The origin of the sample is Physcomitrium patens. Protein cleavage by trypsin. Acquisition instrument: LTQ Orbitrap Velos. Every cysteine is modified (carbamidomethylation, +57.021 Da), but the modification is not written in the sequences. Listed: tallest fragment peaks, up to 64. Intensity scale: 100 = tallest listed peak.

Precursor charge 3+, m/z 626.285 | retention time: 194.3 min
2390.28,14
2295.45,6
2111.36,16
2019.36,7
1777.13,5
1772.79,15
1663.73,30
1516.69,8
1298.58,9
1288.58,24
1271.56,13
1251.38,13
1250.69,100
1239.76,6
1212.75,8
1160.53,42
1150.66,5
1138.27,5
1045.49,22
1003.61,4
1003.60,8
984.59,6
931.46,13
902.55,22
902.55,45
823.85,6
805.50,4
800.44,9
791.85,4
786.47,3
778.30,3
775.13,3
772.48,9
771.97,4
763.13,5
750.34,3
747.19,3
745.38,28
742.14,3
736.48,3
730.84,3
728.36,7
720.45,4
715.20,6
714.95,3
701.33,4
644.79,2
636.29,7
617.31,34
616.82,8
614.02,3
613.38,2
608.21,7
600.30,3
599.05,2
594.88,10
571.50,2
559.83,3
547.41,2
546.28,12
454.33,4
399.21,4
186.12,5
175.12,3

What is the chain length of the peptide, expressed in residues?
It contains 15 residues.

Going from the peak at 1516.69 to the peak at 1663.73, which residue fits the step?
The residue matching the gap of 147.04 is methionine (M) with oxidation, residue mass 147.04.

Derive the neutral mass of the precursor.
1875.833 Da [(m/z − 1.00728) × 3].

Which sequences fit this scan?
{"NVM(+15.99)DIQDNWQAFSHR": 0.99}

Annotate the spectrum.
175.12 = y1, 186.12 = a2, 399.21 = y3, 546.28 = y4, 617.31 = y5, 636.29 = y10-NH3^2, 644.79 = y10^2, 701.33 = y11^2, 745.38 = y6, 750.34 = y12-NH3^2, 823.85 = y13-NH3^2, 931.46 = y7, 1045.49 = y8, 1160.53 = y9, 1271.56 = y10-NH3, 1288.58 = y10, 1516.69 = y12, 1663.73 = y13